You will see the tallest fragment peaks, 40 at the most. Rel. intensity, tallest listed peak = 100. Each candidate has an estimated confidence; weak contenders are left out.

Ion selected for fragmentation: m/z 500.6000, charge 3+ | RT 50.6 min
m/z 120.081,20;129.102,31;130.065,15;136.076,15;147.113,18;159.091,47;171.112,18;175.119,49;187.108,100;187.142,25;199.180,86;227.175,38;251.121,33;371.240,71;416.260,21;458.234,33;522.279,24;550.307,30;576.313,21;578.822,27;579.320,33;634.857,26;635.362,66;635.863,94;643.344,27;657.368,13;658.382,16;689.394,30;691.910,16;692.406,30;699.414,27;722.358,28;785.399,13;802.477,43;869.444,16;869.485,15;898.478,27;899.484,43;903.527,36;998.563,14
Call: DVWTEGILKPADR
Confidence: firm
Lower-ranked matches: none in contention
Mods: none
Chemical formula: C67H106N18O21
Precursor error: +0.1 ppm
Explained intensity: 24%
Bond coverage: 6 of 12
From protein: 480-kDa ankyrinG (Ank3, W6PPR4)
Location: 3416-3428
Organism: Mus musculus
Neutral mass: 1498.778 Da
Order not fixed by the main ion series: D1-V2, E5-I7, L8-K9, P10-D12
Peak annotations: 187.108 (a2), 175.119 (y1), 159.091 (immonium W), 458.234 (y4), 550.307 (y10++), 643.344 (y11++), 699.414 (y6), 998.563 (y9)

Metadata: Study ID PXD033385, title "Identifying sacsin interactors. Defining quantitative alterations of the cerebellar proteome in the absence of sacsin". Species listed for the study: Homo sapiens and Mus musculus. Conditions of this sample: strain: C57BL/6; material: cerebellum; genotype: Sacs knockout; extract: whole tissue lysate (8 M urea); method: Orbitrap Exploris 480. The proteins were cleaved with trypsin. Fragmentation = HCD.